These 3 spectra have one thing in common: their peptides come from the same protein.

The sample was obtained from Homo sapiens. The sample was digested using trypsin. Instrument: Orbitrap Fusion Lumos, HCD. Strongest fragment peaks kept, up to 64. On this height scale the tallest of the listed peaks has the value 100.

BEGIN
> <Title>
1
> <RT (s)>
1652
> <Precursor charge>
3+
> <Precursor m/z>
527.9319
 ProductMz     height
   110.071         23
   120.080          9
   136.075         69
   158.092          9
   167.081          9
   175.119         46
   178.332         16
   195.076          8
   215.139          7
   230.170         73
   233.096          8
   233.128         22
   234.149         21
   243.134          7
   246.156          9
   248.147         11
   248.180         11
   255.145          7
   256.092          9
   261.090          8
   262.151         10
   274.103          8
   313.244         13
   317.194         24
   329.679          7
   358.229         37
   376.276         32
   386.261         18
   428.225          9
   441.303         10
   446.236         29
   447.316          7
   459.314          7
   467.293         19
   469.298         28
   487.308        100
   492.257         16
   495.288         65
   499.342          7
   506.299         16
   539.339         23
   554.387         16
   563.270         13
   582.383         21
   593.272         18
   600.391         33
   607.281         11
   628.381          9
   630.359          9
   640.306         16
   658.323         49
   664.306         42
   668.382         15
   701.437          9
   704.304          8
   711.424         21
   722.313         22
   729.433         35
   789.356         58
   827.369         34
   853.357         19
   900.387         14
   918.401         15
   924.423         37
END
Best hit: EK(+229.16)LEMEM(+15.99)EAAR
How sure: near certain, 99%
What each peak is:
158.092	y1-NH3+
175.119	y1+
230.170	whole tag
246.156	y2+
317.194	y3+
428.225	y4-H2O+
446.236	y4+
459.314	a2+
469.298	b2-H2O+
487.308	b2+
582.383	b3-H2O+
593.272	y5+
600.391	b3+
701.437	a4+
704.304	y6-H2O+
711.424	b4-H2O+
722.313	y6+
729.433	b4+
789.356	y7-CH4SO+
853.357	y7+
918.401	y8-CH4SO+

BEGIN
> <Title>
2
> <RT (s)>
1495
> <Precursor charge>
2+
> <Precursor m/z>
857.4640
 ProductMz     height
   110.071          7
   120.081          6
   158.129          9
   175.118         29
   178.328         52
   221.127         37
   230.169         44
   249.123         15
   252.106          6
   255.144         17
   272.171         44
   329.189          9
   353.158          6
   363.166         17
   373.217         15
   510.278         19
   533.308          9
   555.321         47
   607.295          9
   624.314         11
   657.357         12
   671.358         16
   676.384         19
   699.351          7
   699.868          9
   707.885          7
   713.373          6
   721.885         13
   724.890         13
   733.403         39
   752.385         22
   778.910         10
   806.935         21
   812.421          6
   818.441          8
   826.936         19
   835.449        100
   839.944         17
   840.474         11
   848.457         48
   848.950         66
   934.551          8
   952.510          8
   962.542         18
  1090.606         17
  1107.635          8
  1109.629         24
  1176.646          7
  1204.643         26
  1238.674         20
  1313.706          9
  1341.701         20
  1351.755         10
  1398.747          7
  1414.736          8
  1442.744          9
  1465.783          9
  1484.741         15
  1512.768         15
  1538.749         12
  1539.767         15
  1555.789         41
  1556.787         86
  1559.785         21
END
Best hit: TFNLEK(+229.16)QNHTPR
How sure: near certain, 99%
What each peak is:
110.071	Imm-H
120.081	Imm-F
175.118	y1+
221.127	a2+
230.169	whole tag
249.123	b2+
252.106	internal NH
255.144	y2-NH3+
272.171	y2+
353.158	internal NHT
363.166	b3+
373.217	y3+
510.278	y4+
555.321	y7++
607.295	y5-NH3+
624.314	y5+
671.358	b9++
676.384	y9++
713.373	b10-NH3++
721.885	b10++
724.890	y10-NH3++
733.403	y10++
752.385	y6+
806.935	y11++
848.457	precursor-H2O++
848.950	precursor-NH3++
934.551	a6+
962.542	b6+
1090.606	b7+
1109.629	y7+
1176.646	a8+
1204.643	b8+
1238.674	y8+
1313.706	a9+
1341.701	b9+
1351.755	y9+
1442.744	b10+
1465.783	y10+

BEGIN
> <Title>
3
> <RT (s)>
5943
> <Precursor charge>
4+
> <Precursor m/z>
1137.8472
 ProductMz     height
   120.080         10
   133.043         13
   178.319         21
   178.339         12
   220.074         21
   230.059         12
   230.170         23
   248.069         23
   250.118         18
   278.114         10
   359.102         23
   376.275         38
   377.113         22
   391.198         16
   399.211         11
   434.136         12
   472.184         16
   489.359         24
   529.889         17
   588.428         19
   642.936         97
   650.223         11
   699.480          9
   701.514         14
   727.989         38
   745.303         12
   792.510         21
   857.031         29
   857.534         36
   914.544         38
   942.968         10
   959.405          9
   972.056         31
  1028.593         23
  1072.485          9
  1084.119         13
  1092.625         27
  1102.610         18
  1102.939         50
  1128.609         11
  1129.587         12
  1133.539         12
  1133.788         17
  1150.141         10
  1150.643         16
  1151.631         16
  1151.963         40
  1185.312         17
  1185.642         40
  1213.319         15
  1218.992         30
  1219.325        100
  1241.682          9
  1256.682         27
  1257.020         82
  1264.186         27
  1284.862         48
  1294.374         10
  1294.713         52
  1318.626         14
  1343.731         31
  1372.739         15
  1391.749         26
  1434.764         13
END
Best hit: C(+57.02)SEGSFLLTTFPRPVTVEPMDQLDDEEGLPEK(+229.16)LVIK(+229.16)
How sure: near certain, 99%
What each peak is:
120.080	Imm-F
133.043	a1+
220.074	a2+
230.059	b2-H2O+
230.170	whole tag
248.069	b2+
359.102	b3-H2O+
376.275	y1+
377.113	b3+
434.136	b4+
472.184	internal PMDQ
489.359	y2+
529.889	y5++
588.428	y3+
642.936	y7++
650.223	b6-H2O+
699.480	y8++
701.514	y4+
727.989	y9++
792.510	y10++
857.031	y11++
857.534	y11++ iso1
914.544	y12++
972.056	y13++
1028.593	y14++
1084.119	y15-NH3++
1092.625	y15++
1102.610	y25+++
1102.939	y25+++ iso1
1150.141	y16++
1150.643	y16++ iso1
1151.631	y26+++
1151.963	y26+++ iso1
1185.312	y27+++
1185.642	y27+++ iso1
1218.992	y28+++
1219.325	y28+++ iso1
1256.682	y29+++
1257.020	y29+++ iso1
1264.186	y18++
1284.862	y7+
1294.374	y30+++

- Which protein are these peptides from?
  Non-POU domain-containing octamer-binding protein (NONO, Q15233).

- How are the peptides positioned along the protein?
  TFNLEKQNHTPR (6-17), CSEGSFLLTTFPRPVTVEPMDQLDDEEGLPEKLVIK (208-243), EKLEMEMEAAR (294-304).

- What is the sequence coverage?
  13% (59 of 471 residues).